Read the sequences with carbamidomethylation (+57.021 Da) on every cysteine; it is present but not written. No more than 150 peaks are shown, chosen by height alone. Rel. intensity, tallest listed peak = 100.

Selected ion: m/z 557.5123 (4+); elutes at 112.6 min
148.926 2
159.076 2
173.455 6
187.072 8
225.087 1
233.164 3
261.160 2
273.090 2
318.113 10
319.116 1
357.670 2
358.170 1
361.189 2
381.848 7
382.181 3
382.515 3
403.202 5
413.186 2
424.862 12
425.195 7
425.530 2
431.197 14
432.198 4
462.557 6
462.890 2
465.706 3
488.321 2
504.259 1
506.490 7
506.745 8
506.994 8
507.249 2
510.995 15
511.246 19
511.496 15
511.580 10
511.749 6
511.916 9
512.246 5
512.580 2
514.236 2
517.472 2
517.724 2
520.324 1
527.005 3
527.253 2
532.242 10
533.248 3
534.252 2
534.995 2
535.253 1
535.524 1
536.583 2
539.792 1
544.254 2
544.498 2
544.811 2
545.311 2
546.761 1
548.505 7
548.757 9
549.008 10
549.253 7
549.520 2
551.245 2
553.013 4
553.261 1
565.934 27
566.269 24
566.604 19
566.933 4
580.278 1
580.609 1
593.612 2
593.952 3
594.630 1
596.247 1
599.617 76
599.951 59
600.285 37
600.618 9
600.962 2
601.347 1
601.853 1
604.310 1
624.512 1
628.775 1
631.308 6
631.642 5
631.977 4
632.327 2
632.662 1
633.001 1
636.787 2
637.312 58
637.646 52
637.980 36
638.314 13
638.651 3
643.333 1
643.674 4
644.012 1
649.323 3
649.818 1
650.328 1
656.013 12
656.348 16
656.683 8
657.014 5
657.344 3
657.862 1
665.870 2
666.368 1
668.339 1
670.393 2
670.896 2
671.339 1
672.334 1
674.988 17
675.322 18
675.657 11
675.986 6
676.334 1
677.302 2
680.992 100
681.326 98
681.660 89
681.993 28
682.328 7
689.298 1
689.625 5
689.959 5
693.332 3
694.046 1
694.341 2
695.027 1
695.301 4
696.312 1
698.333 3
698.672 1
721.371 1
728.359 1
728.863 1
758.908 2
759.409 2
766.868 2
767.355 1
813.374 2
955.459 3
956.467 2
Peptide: GEMLTYFLEGRTDGNSSHGR
Certainty: 99%
Mods: none
Formula: C93H143N29O33S
Calculated monoisotopic mass: 2226.0124 Da
Bond coverage: 10 of 19
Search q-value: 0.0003
Source protein: Adenylate cyclase type 1 (Adcy1, O88444)
Identified fragments: 680.992 y18 3+, 681.326 y18 3+ 13C, 681.660 y18 3+ 13C2, 599.617 y16 3+, 599.951 y16 3+ 13C, 637.312 y17 3+, 637.646 y17 3+ 13C, 600.285 y16 3+ 13C2, 637.980 y17 3+ 13C2, 681.993 y18 3+ 13C3, 565.934 y15 3+, 566.269 y15 3+ 13C, 566.604 y15 3+ 13C2, 511.246 y18 4+ 13C, 511.496 y18 4+ 13C2, 510.995 y18 4+, 431.197 b4, 638.314 y17 3+ 13C3, 424.862 y12 3+, 532.242 b5, 318.113 b3, 600.618 y16 3+ 13C3, 187.072 b2, 381.848 y11 3+, 425.195 y12 3+ 13C, 511.749 y18 4+ 13C3, 462.557 y13 3+, 403.202 a4, 553.013 precursor-H2O 4+, 566.933 y15 3+ 13C3, 432.198 b4 13C, 382.181 y11 3+ 13C, 533.248 b5 13C, 955.459 b8, 233.164 internal FL-CO, 649.323 b11 2+, 465.706 y9 2+, 693.332 y13 2+, 382.515 y11 3+ 13C2, 514.236 b5-H2O, 425.530 y12 3+ 13C2, 636.787 y12 2+, 462.890 y13 3+ 13C, 956.467 b8 13C, 159.076 a2, 261.160 internal FL, 534.252 b5 13C2, 766.868 y14 2+, 357.670 y7 2+, 677.302 b6-H2O, 413.186 b4-H2O, 553.261 precursor-NH3 4+, 358.170 y7 2+ 13C, 319.116 b3 13C

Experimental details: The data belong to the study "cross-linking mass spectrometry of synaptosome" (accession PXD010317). Source species: Mus musculus. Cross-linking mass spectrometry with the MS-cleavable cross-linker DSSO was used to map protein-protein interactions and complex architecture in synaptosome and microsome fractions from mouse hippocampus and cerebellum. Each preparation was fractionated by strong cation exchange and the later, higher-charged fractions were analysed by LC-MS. Experimental condition: run type: fraction series; strain: C57BL/6; material: cerebellum; extract: synaptosome fraction; treatment: DSSO cross-linking; fraction: SCX fraction 19. The enzyme used for digestion was trypsin. The instrument was LTQ Orbitrap Elite, and the fragmentation method was CID.